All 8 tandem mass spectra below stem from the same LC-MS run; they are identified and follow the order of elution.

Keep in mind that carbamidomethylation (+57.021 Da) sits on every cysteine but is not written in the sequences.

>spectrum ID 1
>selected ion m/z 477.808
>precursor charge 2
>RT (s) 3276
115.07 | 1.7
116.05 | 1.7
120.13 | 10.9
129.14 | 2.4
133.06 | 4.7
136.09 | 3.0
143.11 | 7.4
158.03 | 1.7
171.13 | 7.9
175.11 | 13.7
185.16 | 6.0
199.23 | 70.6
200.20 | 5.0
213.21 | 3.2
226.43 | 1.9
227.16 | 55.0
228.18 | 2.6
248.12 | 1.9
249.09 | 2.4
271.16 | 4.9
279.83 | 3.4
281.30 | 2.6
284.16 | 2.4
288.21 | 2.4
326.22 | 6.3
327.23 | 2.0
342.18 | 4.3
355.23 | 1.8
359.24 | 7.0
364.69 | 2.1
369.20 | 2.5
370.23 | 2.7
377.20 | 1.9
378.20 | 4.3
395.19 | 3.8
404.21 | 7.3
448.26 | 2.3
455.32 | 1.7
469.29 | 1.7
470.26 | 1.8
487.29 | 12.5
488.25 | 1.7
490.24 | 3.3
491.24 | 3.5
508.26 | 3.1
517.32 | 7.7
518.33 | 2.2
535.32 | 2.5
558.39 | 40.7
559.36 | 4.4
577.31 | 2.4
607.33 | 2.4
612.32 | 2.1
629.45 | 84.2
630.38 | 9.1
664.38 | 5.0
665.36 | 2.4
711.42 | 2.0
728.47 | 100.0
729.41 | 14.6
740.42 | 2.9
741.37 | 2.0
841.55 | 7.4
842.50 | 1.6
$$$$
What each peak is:
* 175.11 = y1 +R
* 288.21 = y2 +L
* 359.24 = y3 +A
* 487.29 = y4 +Q
* 558.39 = y5 +A
* 629.45 = y6 +A
* 728.47 = y7 +V
* 364.69 = y7 2+
* 841.55 = y8 +L
* 227.16 = b2 +LL
* 326.22 = b3 +V
* 271.16 = y2-NH3
* 342.18 = y3-NH3
* 612.32 = y6-NH3
* 199.23 = a2
* 488.25 = y4 13C
* 559.36 = y5 13C
* 630.38 = y6 13C
* 729.41 = y7 13C
* 842.50 = y8 13C
Sequence: LLVAAQALR
Estimated confidence: 99%

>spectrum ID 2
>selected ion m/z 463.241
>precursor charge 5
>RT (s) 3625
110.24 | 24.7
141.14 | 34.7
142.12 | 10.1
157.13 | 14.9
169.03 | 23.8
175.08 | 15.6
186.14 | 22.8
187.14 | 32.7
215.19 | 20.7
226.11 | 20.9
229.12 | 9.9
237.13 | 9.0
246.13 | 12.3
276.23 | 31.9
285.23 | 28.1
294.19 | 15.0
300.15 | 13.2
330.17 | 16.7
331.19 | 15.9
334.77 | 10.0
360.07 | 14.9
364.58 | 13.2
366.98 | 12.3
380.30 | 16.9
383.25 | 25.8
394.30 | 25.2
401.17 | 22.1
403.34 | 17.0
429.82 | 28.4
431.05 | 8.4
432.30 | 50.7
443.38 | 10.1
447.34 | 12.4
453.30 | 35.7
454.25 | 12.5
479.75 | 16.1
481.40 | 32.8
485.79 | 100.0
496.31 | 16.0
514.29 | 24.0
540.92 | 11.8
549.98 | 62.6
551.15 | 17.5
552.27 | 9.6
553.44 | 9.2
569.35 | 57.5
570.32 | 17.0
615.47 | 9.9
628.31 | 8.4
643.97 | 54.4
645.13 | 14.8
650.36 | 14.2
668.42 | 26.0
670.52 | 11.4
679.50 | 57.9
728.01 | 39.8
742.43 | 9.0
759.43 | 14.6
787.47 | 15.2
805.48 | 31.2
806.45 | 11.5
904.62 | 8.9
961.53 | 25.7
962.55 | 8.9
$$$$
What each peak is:
* 175.08 = y1 +R
* 331.19 = y3 +VG
* 432.30 = y4 +T
* 569.35 = y5 +H
* 285.23 = y5 2+
* 668.42 = y6 +V
* 334.77 = y6 2+
* 805.48 = y7 +H
* 403.34 = y7 2+
* 904.62 = y8 +V
* 961.53 = y9 +G
* 481.40 = y9 2+
* 549.98 = y10 2+ +H
* 615.47 = y11 2+ +M
* 643.97 = y12 2+ +G
* 679.50 = y13 2+ +A
* 728.01 = y14 2+ +P
* 485.79 = y14 3+
* 215.19 = b2 +IT
* 443.38 = b4 +LD
* 514.29 = b5 +A
* 759.43 = b7 +MN
* 157.13 = y1-H2O
* 650.36 = y6-H2O
* 787.47 = y7-H2O
* 496.31 = b5-H2O
* 187.14 = a2
* 110.24 = imm(H)
* 570.32 = y5 13C
* 806.45 = y7 13C
* 962.55 = y9 13C
Sequence: ITLDAMNVPAGMHGVHVHTVGR
Estimated confidence: 99%

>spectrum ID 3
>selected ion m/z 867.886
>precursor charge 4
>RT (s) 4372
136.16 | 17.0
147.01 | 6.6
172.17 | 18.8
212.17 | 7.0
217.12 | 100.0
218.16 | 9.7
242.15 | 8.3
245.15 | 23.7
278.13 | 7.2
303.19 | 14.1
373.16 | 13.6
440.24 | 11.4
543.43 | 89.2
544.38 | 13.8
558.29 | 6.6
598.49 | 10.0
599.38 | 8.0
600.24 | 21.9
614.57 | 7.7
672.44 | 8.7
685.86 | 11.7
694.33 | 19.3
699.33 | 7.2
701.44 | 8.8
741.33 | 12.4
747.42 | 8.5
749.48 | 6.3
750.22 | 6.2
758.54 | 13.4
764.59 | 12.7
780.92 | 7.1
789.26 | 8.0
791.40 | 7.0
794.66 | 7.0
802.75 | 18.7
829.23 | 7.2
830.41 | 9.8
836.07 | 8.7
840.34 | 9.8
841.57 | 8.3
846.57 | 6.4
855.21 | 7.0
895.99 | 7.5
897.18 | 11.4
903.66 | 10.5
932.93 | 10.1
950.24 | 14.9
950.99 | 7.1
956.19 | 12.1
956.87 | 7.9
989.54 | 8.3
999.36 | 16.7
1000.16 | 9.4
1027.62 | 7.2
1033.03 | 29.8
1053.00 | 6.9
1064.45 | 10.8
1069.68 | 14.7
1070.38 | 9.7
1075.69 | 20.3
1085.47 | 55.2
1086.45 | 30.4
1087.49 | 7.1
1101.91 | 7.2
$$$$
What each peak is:
* 303.19 = y3 +GAR
* 440.24 = y4 +H
* 600.24 = y5 +C
* 699.33 = y6 +V
* 1085.47 = y9 +PCE
* 543.43 = y9 2+
* 694.33 = y12 2+ +SSQ
* 758.54 = y13 2+ +Q
* 840.34 = y14 2+ +Y
* 897.18 = y15 2+ +N
* 903.66 = y22 3+
* 956.19 = y24 3+ +SA
* 999.36 = y25 3+ +E
* 245.15 = b2 +ML
* 373.16 = b3 +Q
* 895.99 = b15 2+
* 217.12 = a2
* 136.16 = imm(Y)
* 1086.45 = y9 13C
Sequence: MLQTESAWMREELANYQSSQPCEVCHGAR
Estimated confidence: 99%

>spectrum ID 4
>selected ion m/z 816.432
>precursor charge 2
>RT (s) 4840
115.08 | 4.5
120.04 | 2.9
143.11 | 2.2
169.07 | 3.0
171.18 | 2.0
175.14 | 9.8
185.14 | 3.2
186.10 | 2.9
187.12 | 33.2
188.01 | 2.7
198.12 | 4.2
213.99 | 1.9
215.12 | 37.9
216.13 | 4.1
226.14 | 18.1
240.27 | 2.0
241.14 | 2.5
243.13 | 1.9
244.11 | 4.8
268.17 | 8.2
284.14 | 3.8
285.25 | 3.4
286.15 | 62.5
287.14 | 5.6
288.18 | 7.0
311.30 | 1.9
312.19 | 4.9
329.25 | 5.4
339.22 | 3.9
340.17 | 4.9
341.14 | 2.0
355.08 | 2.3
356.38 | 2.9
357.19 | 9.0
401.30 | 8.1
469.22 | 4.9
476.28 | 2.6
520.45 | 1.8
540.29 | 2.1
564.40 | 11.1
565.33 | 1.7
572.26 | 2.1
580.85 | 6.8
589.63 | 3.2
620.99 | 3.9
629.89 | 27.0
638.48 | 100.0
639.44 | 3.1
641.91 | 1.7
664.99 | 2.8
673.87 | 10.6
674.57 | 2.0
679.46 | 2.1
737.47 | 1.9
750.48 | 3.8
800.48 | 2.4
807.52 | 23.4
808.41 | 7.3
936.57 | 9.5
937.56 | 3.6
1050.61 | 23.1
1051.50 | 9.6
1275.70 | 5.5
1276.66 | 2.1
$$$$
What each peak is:
* 175.14 = y1 +R
* 288.18 = y2 +I
* 401.30 = y3 +I
* 564.40 = y4 +Y
* 750.48 = y5 +W
* 807.52 = y6 +G
* 936.57 = y7 +E
* 1050.61 = y8 +N
* 1275.70 = y10 +PQ
* 638.48 = y10 2+
* 673.87 = y11 2+ +A
* 215.12 = b2 +TL
* 286.15 = b3 +A
* 357.19 = b4 +A
* 580.85 = y9-H2O 2+
* 198.12 = b2-NH3
* 268.17 = b3-H2O
* 339.22 = b4-H2O
* 340.17 = b4-NH3
* 679.46 = b7-NH3
* 187.12 = a2
* 329.25 = a4
* 937.56 = y7 13C
* 1276.66 = y10 13C
Sequence: TLAAPQNEGWYIIR
Estimated confidence: 99%

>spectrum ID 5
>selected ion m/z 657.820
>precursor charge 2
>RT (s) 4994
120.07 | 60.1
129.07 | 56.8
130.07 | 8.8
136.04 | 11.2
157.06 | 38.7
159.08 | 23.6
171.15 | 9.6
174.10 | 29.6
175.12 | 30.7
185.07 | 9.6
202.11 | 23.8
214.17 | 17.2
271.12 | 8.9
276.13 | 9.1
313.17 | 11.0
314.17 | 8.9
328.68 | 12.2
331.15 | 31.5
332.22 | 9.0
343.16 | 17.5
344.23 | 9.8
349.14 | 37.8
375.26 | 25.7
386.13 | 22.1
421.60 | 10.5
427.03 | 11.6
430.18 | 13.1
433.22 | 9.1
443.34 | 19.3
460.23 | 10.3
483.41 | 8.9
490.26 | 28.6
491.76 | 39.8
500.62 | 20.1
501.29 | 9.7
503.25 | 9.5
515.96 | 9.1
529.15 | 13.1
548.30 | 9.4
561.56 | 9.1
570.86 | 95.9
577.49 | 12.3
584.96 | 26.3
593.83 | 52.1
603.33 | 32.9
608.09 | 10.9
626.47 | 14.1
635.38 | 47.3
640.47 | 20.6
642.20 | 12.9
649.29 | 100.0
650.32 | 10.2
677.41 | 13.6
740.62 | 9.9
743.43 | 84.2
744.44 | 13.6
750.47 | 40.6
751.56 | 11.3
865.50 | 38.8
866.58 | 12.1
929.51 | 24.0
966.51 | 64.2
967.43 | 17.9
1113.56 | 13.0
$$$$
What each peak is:
* 175.12 = y1 +R
* 276.13 = y2 +T
* 375.26 = y3 +V
* 490.26 = y4 +D
* 603.33 = y5 +I
* 750.47 = y6 +F
* 865.50 = y7 +D
* 966.51 = y8 +T
* 1113.56 = y9 +F
* 202.11 = b2 +NS
* 349.14 = b3 +F
* 157.06 = y1-H2O
* 185.07 = b2-NH3
* 331.15 = b3-H2O
* 433.22 = b4-NH3
* 174.10 = a2
* 548.30 = b5-NH3 or y9-H2O 2+
* 649.29 = precursor-H2O 2+
* 120.07 = imm(F)
* 751.56 = y6 13C
* 866.58 = y7 13C
* 967.43 = y8 13C
Sequence: NSFTDFIDVTR
Estimated confidence: 99%

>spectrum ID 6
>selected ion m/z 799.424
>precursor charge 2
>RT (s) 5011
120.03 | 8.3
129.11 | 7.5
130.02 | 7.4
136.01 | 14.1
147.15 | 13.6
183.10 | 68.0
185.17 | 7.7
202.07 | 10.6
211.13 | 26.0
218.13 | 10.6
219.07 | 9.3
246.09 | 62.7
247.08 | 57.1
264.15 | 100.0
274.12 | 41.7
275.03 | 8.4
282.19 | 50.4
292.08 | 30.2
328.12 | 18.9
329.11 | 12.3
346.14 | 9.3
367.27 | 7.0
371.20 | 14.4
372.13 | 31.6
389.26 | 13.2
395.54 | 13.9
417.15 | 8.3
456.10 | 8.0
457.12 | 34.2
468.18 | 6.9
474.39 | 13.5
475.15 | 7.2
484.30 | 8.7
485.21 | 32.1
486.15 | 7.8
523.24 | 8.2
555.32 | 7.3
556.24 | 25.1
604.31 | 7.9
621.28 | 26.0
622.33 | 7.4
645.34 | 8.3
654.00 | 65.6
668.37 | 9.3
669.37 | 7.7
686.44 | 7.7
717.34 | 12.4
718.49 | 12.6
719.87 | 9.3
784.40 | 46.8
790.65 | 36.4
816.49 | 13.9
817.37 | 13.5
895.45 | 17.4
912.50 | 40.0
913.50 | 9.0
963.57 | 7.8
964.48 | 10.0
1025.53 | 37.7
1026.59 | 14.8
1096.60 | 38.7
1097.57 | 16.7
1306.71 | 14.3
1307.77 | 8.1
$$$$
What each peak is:
* 147.15 = y1 +K
* 218.13 = y2 +A
* 346.14 = y3 +Q
* 621.28 = y5 +FQ
* 784.40 = y6 +Y
* 912.50 = y7 +Q
* 1025.53 = y8 +L
* 1096.60 = y9 +A
* 1306.71 = y11 +PI
* 654.00 = y11 2+
* 292.08 = b2 +QY
* 389.26 = b3 +P
* 686.44 = b6 +IAL
* 129.11 = y1-H2O
* 328.12 = y3-H2O
* 604.31 = y5-NH3
* 895.45 = y7-NH3
* 274.12 = b2-H2O
* 371.20 = b3-H2O
* 372.13 = b3-NH3
* 484.30 = b4-H2O
* 485.21 = b4-NH3
* 555.32 = b5-H2O
* 556.24 = b5-NH3
* 668.37 = b6-H2O
* 264.15 = a2
* 474.39 = y4 or a4
* 790.65 = precursor-H2O 2+
* 120.03 = imm(F)
* 136.01 = imm(Y)
* 486.15 = b4-NH3 13C
* 622.33 = y5 13C
* 913.50 = y7 13C
* 1026.59 = y8 13C
* 1097.57 = y9 13C
* 1307.77 = y11 13C
Sequence: QYPIALQYFQQAK
Estimated confidence: 99%

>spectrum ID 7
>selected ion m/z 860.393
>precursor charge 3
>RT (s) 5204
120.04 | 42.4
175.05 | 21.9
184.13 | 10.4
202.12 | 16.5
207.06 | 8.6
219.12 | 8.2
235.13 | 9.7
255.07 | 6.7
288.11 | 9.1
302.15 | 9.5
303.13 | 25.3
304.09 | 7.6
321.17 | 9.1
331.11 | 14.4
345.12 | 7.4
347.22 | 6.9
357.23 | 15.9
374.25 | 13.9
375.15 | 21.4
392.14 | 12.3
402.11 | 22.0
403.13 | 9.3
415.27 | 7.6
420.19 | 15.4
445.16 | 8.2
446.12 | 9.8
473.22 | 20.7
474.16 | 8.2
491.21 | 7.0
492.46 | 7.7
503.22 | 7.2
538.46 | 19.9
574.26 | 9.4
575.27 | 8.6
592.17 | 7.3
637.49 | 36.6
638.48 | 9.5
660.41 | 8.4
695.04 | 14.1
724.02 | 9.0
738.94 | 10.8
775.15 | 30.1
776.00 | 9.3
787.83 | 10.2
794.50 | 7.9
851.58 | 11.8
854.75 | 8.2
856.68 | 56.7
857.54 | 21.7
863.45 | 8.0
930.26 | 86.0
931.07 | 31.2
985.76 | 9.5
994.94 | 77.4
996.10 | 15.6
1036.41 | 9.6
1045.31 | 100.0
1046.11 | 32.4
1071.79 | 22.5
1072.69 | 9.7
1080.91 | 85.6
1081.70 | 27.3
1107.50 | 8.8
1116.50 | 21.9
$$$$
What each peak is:
* 175.05 = y1 +R
* 219.12 = y3 2+ +FD
* 255.07 = y4 2+ +A
* 538.46 = y10 2+
* 637.49 = y12 2+ +VV
* 695.04 = y13 2+ +D
* 775.15 = y14 2+ +C
* 856.68 = y15 2+ +Y
* 930.26 = y16 2+ +F
* 994.94 = y17 2+ +E
* 1045.31 = y18 2+ +T
* 1080.91 = y19 2+ +A
* 1116.50 = y20 2+ +A
* 202.12 = b3 +GGS
* 420.19 = b5 +FA
* 592.17 = b7 +AT
* 184.13 = b3-H2O
* 331.11 = b4-H2O
* 402.11 = b5-H2O
* 473.22 = b6-H2O
* 574.26 = b7-H2O
* 321.17 = a4
* 854.75 = precursor-H2O 3+
* 120.04 = imm(F)
* 474.16 = b6-H2O 13C
Sequence: GGSFAATEFYCDVVGRPGEAAFDR
Estimated confidence: 99%

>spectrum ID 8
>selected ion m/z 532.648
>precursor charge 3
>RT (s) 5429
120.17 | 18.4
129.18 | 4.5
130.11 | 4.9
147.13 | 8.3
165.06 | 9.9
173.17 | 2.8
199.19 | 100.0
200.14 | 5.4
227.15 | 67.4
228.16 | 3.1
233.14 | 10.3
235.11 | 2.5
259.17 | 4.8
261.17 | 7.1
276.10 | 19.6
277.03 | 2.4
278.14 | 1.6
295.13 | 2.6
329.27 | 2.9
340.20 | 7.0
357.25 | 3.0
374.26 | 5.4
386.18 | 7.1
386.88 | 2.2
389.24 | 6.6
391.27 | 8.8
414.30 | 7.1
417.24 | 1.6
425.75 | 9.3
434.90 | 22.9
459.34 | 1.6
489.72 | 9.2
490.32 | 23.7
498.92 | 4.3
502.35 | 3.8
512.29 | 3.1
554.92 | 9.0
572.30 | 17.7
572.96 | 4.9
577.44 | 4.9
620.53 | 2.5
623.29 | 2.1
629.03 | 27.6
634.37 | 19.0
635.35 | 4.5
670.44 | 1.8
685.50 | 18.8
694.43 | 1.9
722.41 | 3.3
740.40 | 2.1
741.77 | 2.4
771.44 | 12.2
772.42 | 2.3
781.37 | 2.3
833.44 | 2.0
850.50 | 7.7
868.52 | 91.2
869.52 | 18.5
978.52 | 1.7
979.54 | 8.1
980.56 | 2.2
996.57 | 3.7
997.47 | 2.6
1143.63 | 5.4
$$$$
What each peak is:
* 147.13 = y1 +K
* 357.25 = y3 +PL
* 414.30 = y4 +G
* 577.44 = y5 +Y
* 634.37 = y6 +G
* 771.44 = y7 +H
* 386.18 = y7 2+
* 868.52 = y8 +P
* 434.90 = y8 2+
* 996.57 = y9 +Q
* 498.92 = y9 2+
* 1143.63 = y10 +F
* 572.30 = y10 2+
* 629.03 = y11 2+ +L
* 685.50 = y12 2+ +I
* 227.15 = b2 +LL
* 129.18 = y1-H2O
* 130.11 = y1-NH3
* 979.54 = y9-NH3
* 199.19 = a2
* 120.17 = imm(F)
* 635.35 = y6 13C
* 772.42 = y7 13C
* 869.52 = y8 13C
* 980.56 = y9-NH3 13C
* 997.47 = y9 13C
Sequence: LLILFQPHGYGPLK
Estimated confidence: 95%

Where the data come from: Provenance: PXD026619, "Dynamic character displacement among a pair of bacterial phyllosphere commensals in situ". Species listed for the study: Rhizobium sp. Leaf68 and Sphingomonas sp. Leaf257. Digestion protease: trypsin. Spectra from Orbitrap Fusion, fragmentation method HCD. Expect fragment mass errors of up to 0.5 m/z.